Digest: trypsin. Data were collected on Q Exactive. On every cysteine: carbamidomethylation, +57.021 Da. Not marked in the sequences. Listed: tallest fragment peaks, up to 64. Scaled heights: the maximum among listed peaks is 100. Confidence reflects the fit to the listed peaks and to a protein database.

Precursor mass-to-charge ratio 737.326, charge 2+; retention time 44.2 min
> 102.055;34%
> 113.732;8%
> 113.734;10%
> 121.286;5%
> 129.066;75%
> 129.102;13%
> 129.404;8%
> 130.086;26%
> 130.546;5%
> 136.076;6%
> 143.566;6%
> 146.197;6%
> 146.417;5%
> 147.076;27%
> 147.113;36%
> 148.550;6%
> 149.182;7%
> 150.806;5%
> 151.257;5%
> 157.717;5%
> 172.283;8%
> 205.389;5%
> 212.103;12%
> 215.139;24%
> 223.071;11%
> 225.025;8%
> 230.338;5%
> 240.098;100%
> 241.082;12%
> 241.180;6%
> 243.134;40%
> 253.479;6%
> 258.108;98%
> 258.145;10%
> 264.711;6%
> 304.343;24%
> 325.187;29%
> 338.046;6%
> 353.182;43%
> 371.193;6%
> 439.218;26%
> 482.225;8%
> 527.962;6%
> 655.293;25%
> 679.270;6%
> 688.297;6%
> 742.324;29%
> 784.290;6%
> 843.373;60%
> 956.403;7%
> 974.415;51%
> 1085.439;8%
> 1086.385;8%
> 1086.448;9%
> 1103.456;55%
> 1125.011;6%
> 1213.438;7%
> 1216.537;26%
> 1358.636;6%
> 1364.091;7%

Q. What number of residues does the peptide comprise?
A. Number of residues: 12.

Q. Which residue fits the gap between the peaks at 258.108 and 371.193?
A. The peaks are 113.085 apart, matching leucine or isoleucine (L/I) with residue mass 113.084.

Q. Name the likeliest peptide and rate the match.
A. {"EQIEMTSSEYEK": 0.99}

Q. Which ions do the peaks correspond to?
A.
ion	m/z
y1	147.113
y3	439.218
y5	655.293
y6	742.324
y7	843.373
y8	974.415
y9	1103.456
y10	1216.537
b2	258.108
b3	371.193
y1-H2O	129.102
y1-NH3	130.086
y2-H2O	258.145
y8-H2O	956.403
y9-H2O	1085.439
b2-H2O	240.098
b2-NH3	241.082
b3-H2O	353.182
b4-H2O	482.225
a1	102.055
internal IE-CO	215.139
internal IE	243.134
immonium Y	136.076
y9-H2O isotope	1086.448

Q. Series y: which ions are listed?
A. y1, y3, y5, y6, y7, y8, y9 and y10.

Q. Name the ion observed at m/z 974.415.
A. For m/z 974.415, the assignment is y8: the last 8 residues (MTSSEYEK), charge 1+.

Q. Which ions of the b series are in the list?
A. b2 and b3.

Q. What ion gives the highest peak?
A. The peak at m/z 240.098 comes from b2-H2O, that is, the first 2 residues (EQ), charge 1+ after loss of water.